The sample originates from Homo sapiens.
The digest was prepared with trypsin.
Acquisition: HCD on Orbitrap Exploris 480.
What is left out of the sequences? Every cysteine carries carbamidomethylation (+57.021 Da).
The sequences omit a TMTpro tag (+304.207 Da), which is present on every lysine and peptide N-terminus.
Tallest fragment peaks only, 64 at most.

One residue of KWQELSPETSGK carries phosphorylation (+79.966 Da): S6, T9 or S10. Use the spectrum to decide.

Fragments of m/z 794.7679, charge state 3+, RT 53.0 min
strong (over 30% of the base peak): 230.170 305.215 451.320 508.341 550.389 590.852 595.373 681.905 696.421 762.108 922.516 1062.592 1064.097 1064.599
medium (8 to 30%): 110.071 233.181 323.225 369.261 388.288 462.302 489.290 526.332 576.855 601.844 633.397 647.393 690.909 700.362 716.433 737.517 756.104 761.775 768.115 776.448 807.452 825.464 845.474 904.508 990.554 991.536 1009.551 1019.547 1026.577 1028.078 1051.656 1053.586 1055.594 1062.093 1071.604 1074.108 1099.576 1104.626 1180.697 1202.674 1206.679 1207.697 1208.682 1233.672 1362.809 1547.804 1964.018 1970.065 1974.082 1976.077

Answer: S6 (KWQELS[+79.9663]PETSGK). Putting the modification on S6 matches y4 at 696.421, y5 at 825.464 and y6 at 922.516; putting it on T9 does not. Agreement with y3 at 595.373, y4 at 696.421 and y6 at 922.516 is found for S6 but not for S10.

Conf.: high, 99%
Peak annotations: {"tag ion": 305.215, "b1++": 369.261, "y1": 451.320, "b2++": 462.302, "y2": 508.341, "b3++": 526.332, "b4++": 590.852, "y3": 595.373, "b5++": 647.393, "b6-H3PO4++": 681.905, "y4": 696.421, "b1": 737.517, "prec-H3PO4+++": 762.108, "y5-H2O": 807.452, "y5": 825.464, "b9-H3PO4++": 845.474, "y6-H2O": 904.508, "y6": 922.516, "y7-H3PO4": 991.536, "b3": 1051.656, "y8-H3PO4": 1104.626, "b4": 1180.697, "y9-H3PO4": 1233.672, "b6-H3PO4": 1362.809, "y11-H3PO4": 1547.804}